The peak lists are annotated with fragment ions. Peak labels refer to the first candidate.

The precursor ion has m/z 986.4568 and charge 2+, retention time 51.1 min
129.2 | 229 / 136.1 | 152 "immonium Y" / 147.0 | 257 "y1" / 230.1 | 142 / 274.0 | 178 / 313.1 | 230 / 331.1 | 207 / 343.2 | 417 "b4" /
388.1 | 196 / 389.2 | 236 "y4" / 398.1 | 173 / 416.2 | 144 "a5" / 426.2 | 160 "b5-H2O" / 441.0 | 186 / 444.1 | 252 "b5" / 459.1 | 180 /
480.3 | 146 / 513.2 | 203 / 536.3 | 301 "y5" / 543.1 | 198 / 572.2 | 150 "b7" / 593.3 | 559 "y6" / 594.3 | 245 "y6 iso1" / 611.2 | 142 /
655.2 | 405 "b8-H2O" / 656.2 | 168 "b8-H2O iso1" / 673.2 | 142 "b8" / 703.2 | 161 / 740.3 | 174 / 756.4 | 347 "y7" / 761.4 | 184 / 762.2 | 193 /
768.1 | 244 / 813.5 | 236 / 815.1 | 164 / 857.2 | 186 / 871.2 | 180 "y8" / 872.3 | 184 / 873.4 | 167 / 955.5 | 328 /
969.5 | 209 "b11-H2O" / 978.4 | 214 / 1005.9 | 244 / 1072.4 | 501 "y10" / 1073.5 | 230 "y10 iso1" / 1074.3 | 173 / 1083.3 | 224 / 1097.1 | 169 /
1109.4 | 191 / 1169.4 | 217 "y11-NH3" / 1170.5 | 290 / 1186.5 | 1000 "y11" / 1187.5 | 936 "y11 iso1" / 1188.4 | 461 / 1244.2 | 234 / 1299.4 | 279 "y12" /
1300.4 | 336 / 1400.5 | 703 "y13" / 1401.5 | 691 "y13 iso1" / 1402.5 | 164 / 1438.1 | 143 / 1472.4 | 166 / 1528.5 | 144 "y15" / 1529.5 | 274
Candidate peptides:
1. IGGDTGATINSNDYGFGGQK: 0.99
Modified residues: none; Precursor mass error: +1.0 ppm; Bond coverage: 12 of 19; Protein: Far upstream element-binding protein 1 (fubp1.L, Q6IRB9); Protein positions: 34-53; Organism: Xenopus laevis; Observed mass: 1970.899 Da

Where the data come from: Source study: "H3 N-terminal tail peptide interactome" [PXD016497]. Biological source: Xenopus laevis. The protease used was trypsin. Fragmentation by HCD; spectra measured on Orbitrap Fusion. Fragment m/z values are accurate only to about 0.5.